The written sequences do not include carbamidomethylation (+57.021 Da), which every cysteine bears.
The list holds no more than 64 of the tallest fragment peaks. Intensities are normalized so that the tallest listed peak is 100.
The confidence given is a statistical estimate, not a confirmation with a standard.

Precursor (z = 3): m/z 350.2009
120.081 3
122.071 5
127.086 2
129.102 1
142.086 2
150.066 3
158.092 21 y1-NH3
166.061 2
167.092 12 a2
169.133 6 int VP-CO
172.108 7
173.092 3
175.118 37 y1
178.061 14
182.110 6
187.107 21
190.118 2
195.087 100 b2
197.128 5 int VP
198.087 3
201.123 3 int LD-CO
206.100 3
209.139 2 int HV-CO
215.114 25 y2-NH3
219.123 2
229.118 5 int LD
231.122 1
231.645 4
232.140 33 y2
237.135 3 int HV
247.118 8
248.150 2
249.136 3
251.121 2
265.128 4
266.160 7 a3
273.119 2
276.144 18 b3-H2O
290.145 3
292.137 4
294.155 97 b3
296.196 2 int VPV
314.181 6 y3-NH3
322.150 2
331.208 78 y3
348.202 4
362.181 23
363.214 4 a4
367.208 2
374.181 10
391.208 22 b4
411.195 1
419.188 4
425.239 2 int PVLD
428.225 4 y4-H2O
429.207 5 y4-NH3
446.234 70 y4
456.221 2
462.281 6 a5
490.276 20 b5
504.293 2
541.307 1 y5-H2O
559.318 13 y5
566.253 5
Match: GHVPVLDVGR - near certain
Mods: none | Theoretical neutral mass: 1047.5825 Da | Precursor mass error: -1.6 ppm | Intensity explained: 79% | Bonds covered: 8 of 9 | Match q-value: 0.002

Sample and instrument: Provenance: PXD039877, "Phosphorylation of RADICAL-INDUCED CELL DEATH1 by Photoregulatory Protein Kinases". Organism: Arabidopsis thaliana. Sample conditions: material: recombinant GST-RCD1 protein; extract: TiO2 phosphopeptide enrichment. The peptides come from proteins digested with trypsin. The instrument in this experiment was Q Exactive HF; ions were fragmented by HCD.